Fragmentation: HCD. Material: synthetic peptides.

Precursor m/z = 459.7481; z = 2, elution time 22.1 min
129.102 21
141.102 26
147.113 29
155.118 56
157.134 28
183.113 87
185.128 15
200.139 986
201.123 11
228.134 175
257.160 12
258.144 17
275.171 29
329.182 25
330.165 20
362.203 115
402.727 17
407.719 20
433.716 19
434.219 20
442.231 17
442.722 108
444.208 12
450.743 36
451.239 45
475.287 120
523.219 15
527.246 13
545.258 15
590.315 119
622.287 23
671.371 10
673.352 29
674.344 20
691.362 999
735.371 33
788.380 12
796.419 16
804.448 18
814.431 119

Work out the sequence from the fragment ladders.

Converting the precursor at m/z 459.7481 (2+) to neutral mass gives 917.482 Da.

y ladder from the C-terminus, baseline water + proton = 19.018:
y1 147.113: +128.095 = K
y2 275.171: +128.058 = Q
y3 362.203: +87.032 = S
y4 475.287: +113.084 = L/I
y5 590.315: +115.028 = D
y6 691.362: +101.047 = T
y7 804.448: +113.086 = L/I
Step from the final y ion to the whole peptide (MH+): 114.04 = N

b-ion series, N-terminus onward, starting at 1.007 (a proton):
b2 228.134: +227.127 = a gap, perhaps A + R, or L/I + N, or Q + V
b3 329.182: +101.048 = T
b4 444.208: +115.026 = D

Matched peptide: NITDISQK. Calculated mass: 917.482 Da. The ladders do not distinguish L from I.

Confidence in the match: 0.99
Fragment assignments: 129.102 [y(1)-H2O], 147.113 [y(1)], 183.113 [int(IS-H2O)], 200.139 [a(2)], 201.123 [int(IS)], 228.134 [b(2)], 257.160 [y(2)-H2O], 258.144 [y(2)-NH3], 275.171 [y(2)], 329.182 [b(3)], 330.165 [int(ITD)], 362.203 [y(3)], 402.727 [y(7)++], 444.208 [b(4)], 450.743 [precursor-H2O++], 451.239 [precursor-NH3++], 475.287 [y(4)], 590.315 [y(5)], 673.352 [y(6)-H2O], 691.362 [y(6)], 804.448 [y(7)]